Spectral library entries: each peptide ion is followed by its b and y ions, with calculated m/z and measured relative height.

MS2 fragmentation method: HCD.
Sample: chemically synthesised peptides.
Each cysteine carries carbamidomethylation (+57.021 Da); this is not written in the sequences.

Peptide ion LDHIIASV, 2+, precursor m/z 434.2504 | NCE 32
366.1772; 100 <b3>
479.2613; 61 <b4>
205.1183; 46 <y2>
118.0863; 44 <y1>
592.3453; 25 <b5>
663.3824; 19 <b6>
750.4145; 6 <b7>
229.1183; 3 <b2>
276.1554; 2 <y3>
240.1343; 1 <b4++>

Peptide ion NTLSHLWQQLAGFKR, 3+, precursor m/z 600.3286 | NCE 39
578.3409; 100 <y5>
175.1190; 67 <y1>
507.3038; 58 <y4>
691.4250; 39 <y6>
216.0979; 24 <b2>
819.4835; 23 <y7>
1133.6215; 18 <y9>
666.3569; 17 <b6>
289.6741; 13 <y5++>
947.5421; 13 <y8>
303.2139; 10 <y2>
553.2729; 10 <b5>
254.1555; 9 <y4++>
1246.7054; 9 <y10>
450.2823; 8 <y3>
852.4363; 7 <b7>
980.4948; 6 <b8>
329.1819; 4 <b3>
426.7218; 4 <b7++>
346.2161; 3 <y6++>
416.2140; 3 <b4>
490.7511; 3 <b8++>
1108.5535; 3 <b9>
225.6448; 2 <y3++>
735.9019; 2 <y12++>
567.3143; 1 <y9++>
623.8564; 1 <y10++>

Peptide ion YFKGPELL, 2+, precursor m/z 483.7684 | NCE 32
132.1019; 100 <y1>
722.3508; 63 <b6>
656.3978; 62 <y6>
803.4662; 37 <y7>
245.1860; 31 <y2>
835.4349; 27 <b7>
496.2554; 13 <b4>
311.1390; 11 <b2>
528.3028; 11 <y5>
471.2813; 9 <y4>
361.6790; 8 <b6++>
439.2340; 5 <b3>
297.1577; 3 <b5++>

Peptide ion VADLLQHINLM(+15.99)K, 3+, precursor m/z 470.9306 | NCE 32
171.1128; 100 <b2>
771.4182; 79 <y6>
656.3581; 66 <y11++>
521.2752; 59 <y4>
620.8395; 58 <y10++>
294.1482; 52 <y2>
147.1128; 45 <y1>
634.3593; 45 <y5>
563.3260; 43 <y9++>
506.7841; 42 <y8++>
286.1397; 39 <b3>
386.2127; 29 <y6++>
899.4767; 29 <y7>
407.2323; 22 <y3>
1012.5608; 16 <y8>
450.2420; 12 <y7++>
399.2238; 4 <b4>
389.2163; 1 <b7++>
1004.5524; 1 <b9>
1125.6449; 1 <y9>

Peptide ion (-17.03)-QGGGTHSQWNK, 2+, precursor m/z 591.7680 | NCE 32
736.3009; 100 <b8>
261.1557; 72 <y2>
662.3256; 64 <y5>
521.2103; 63 <b6>
147.1128; 57 <y1>
608.2423; 42 <b7>
922.3802; 40 <b9>
400.1959; 38 <y6++>
447.2350; 35 <y3>
1036.4231; 34 <b10>
799.3846; 22 <y6>
384.1514; 13 <b5>
450.7198; 11 <y7++>
575.2936; 11 <y4>
507.7412; 8 <y9++>
283.1037; 7 <b4>
479.2305; 7 <y8++>
169.0608; 4 <b2>
461.6938; 4 <b9++>
226.0822; 3 <b3>
900.4323; 3 <y7>
518.7152; 2 <b10++>
536.2520; 1 <y10++>

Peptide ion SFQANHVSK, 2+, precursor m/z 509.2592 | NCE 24
783.4108; 100 <y7>
655.3522; 84 <y6>
392.2090; 63 <y7++>
235.1077; 50 <b2>
465.7432; 35 <y8++>
234.1448; 29 <y2>
584.3151; 25 <y5>
363.1663; 19 <b3>
784.3737; 13 <b7>
147.1128; 11 <y1>
871.4057; 11 <b8>
333.2133; 10 <y3>
470.2722; 10 <y4>
685.3052; 10 <b6>
434.2034; 7 <b4>
548.2463; 2 <b5>